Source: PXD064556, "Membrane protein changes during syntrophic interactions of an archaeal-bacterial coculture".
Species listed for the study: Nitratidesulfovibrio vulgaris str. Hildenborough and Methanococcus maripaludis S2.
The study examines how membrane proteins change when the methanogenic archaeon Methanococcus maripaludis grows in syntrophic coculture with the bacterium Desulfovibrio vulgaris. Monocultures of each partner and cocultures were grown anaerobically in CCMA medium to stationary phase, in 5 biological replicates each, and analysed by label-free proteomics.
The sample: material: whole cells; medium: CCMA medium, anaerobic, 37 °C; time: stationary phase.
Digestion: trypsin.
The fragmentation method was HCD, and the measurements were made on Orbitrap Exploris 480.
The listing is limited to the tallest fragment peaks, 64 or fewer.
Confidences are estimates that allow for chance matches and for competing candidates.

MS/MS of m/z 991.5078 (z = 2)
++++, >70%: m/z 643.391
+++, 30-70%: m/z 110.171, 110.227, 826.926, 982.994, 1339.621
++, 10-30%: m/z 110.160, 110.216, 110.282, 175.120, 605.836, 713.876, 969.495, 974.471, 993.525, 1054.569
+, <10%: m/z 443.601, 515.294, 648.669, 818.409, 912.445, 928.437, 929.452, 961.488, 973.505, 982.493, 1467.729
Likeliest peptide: TVEPESERPQADKPATAR, probability 90%
PTMs: none | Elemental formula: C82H136N26O31 | Precursor error: +7.3 ppm | Bond coverage: 8 of 17 | Protein match: Translation initiation factor IF-2 (infB, Q72ER1) | Position in protein: 184-201 | Organism: Nitratidesulfovibrio vulgaris | Precursor neutral mass: 1981.001 Da
Labelled peaks:
175.120 → y1
515.294 → y5
605.836 → y11 2+
643.391 → y6
713.876 → y13 2+
818.409 → b15 2+
826.926 → y15 2+
928.437 → b8
982.493 → parent-H2O 2+
982.994 → parent-NH3 2+
1054.569 → y10
1339.621 → b12
1467.729 → b13